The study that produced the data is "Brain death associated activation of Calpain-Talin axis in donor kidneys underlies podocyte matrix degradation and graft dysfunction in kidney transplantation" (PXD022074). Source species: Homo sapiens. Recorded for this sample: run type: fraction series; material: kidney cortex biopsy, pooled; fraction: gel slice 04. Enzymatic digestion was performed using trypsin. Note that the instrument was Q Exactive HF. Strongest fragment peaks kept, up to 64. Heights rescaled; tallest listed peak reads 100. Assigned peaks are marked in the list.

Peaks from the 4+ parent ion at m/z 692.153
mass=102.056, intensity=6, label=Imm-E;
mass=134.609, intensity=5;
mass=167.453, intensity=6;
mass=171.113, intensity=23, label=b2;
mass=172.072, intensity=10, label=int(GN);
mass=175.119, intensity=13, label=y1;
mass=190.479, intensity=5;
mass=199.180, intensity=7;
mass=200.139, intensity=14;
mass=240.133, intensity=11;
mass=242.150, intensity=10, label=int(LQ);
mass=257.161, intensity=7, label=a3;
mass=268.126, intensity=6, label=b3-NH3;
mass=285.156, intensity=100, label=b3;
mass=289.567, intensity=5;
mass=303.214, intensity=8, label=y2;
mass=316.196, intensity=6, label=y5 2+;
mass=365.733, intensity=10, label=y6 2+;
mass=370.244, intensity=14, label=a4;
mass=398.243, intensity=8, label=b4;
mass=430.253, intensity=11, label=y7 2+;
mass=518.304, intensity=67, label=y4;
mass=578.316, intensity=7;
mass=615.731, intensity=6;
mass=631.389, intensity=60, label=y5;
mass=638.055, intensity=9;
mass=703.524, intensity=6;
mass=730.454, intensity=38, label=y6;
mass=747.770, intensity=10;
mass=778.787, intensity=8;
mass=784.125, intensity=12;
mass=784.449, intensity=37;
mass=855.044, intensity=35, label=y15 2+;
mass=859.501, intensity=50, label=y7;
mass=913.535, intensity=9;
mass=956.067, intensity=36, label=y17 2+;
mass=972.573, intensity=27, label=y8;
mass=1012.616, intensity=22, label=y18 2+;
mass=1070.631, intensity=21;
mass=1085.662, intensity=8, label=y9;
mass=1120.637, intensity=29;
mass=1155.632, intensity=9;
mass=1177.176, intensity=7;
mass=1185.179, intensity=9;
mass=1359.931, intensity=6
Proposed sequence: IGNLQTDLSDGLRLIALLEVLSQKR (prob. 99%)
PTMs: none
Matched intensity: 70%
Bond coverage: 14 of 24
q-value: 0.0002
Taxon: Homo sapiens
Precursor neutral mass: 2764.583 Da